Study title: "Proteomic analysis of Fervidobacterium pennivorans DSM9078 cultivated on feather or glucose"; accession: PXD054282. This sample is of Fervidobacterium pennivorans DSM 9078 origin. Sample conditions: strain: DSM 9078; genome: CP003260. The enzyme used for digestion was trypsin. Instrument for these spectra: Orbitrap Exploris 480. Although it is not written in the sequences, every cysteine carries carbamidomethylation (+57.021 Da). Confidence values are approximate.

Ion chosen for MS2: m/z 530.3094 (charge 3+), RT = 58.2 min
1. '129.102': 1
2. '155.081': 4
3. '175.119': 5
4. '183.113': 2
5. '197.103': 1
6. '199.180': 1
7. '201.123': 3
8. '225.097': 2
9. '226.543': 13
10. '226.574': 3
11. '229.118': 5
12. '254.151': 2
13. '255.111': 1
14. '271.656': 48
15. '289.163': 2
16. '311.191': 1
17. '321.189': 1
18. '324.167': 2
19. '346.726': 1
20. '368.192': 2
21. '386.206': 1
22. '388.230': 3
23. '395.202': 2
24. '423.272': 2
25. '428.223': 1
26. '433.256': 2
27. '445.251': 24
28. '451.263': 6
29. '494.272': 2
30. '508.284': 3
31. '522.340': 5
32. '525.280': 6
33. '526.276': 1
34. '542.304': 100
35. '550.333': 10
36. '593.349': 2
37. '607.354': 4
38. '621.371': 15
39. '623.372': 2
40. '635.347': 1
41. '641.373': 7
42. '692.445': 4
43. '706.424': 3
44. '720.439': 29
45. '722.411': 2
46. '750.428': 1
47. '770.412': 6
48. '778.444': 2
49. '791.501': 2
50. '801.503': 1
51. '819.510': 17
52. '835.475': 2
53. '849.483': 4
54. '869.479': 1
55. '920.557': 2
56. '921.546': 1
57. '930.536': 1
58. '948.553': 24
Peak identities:
175.119	y1
289.163	y2
388.230	y3
445.251	y4
542.304	y5
271.656	y5++
641.373	y6
321.189	y6++
770.412	y7
869.479	y8
451.263	b4
550.333	b5
621.371	b6
311.191	b6++
720.439	b7
819.510	b8
948.553	b9
428.223	y4-NH3
525.280	y5-NH3
433.256	b4-H2O
801.503	b8-H2O
930.536	b9-H2O
199.180	a2
423.272	a4
522.340	a5
692.445	a7
920.557	a9
155.081	internal-PG
183.113	internal-LS-H2O
197.103	internal-SH-CO
201.123	internal-LS
225.097	internal-SH
229.118	internal-VE
254.151	internal-VPG
324.167	internal-SHV
368.192	internal-PGVN
395.202	internal-SHVA
Top hit: LLSHVAVVEVPGVNR
Probability correct: 98%
Mods: none
From protein: Phosphotransacetylase (Ferpe_2063, H9UF16)
Position in protein: 116-130
Organism: Fervidobacterium pennivorans